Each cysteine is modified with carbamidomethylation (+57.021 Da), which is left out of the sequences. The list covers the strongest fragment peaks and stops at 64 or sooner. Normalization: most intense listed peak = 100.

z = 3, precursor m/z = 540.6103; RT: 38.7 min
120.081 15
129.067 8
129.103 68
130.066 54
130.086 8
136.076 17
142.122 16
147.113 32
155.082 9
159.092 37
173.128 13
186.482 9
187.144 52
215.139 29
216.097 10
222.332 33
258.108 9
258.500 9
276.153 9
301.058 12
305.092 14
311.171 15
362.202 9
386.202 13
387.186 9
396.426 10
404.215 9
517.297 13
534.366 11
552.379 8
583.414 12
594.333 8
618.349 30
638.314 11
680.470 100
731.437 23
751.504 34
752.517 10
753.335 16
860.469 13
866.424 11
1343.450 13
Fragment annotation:
* 129.103 = y1-H2O
* 130.066 = y2-NH3++
* 130.086 = y1-NH3
* 147.113 = y1
* 159.092 = immonium W
* 276.153 = y2
* 386.202 = y3-H2O
* 387.186 = y3-NH3
* 404.215 = y3
* 517.297 = y4
* 618.349 = y5
* 731.437 = y6
* 860.469 = y7
Shortlist:
  MKENWAELTLQEK (prob. 0.99)
Molecular formula: C71H114N18O23S | Monoisotopic mass: 1618.8025 Da | Precursor mass error: +4.1 ppm | Share of listed intensity explained: 38% | Cleavages seen: 7 of 12 | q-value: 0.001 | Protein match: Cytochrome c oxidase polypeptide V (SMACR_04172, A0A8S8ZIF7) | Observed mass: 1618.809 Da | Residues whose order the peaks leave open: M1-A6

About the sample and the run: Biological source: Sordaria macrospora. Experimental condition: genotype: wild type; medium: SWG medium. Enzymatic digestion was performed using trypsin. Instrument = Q Exactive HF; fragmentation = HCD.